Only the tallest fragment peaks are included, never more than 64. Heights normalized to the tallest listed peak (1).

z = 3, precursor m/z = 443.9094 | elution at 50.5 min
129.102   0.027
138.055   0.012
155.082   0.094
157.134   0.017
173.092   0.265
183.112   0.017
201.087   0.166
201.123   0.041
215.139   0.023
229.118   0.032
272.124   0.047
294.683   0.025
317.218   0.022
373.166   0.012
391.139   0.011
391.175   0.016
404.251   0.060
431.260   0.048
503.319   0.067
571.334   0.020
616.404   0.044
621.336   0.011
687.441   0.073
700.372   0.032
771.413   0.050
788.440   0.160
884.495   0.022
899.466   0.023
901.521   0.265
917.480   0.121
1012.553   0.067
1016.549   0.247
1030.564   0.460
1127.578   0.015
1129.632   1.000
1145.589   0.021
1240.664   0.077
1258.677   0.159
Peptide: AEVELAESGRRL - confident
PTMs: none
Molecular formula: C55H96N18O20
Monoisotopic mass: 1328.7048 Da
Precursor mass error: +1.2 ppm
Explained intensity: 73%
Bond coverage: 6 of 11
Protein match: Myosin-14 (MYH14, Q7Z406)
Species: Homo sapiens
Residues whose order the peaks leave open: A6-E7, S8-L12
Assigned peaks:
129.102   0.027 (none)
138.055   0.012 (none)
155.082   0.094 (none)
157.134   0.017 (none)
173.092   0.265 (a2)
183.112   0.017 (none)
201.087   0.166 (b2)
201.123   0.041 (internal-EV-CO)
215.139   0.023 (none)
229.118   0.032 (internal-EV)
272.124   0.047 (none)
294.683   0.025 (y5^2)
317.218   0.022 (none)
373.166   0.012 (none)
391.139   0.011 (none)
391.175   0.016 (none)
404.251   0.060 (none)
431.260   0.048 (none)
503.319   0.067 (none)
571.334   0.020 (y5-NH3)
616.404   0.044 (none)
621.336   0.011 (none)
687.441   0.073 (none)
700.372   0.032 (y6-NH3)
771.413   0.050 (y7-NH3)
788.440   0.160 (y7)
884.495   0.022 (y8-NH3)
899.466   0.023 (none)
901.521   0.265 (y8)
917.480   0.121 (none)
1012.553   0.067 (y9-H2O)
1016.549   0.247 (none)
1030.564   0.460 (y9)
1127.578   0.015 (none)
1129.632   1.000 (y10)
1145.589   0.021 (none)
1240.664   0.077 (y11-H2O)
1258.677   0.159 (y11)
Likely interfering peptide: AEALVSKGL, 2+, precursor 444.26. Ions: 272.124 (b3) | 317.218 (y3) | 404.251 (y4) | 503.319 (y5) | 616.404 (y6) | 687.441 (y7)

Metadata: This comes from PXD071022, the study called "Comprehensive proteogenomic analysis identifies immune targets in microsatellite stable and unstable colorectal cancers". The analysed material came from Homo sapiens. Sample conditions: material: primary tumor tissue (sigmoid colon); clinical group: colon adenocarcinoma; extract: HLA class I peptides (W6/32 immunoprecipitation). The spectra come from peptides that were not subjected to protease digestion. The data come from Orbitrap Ascend.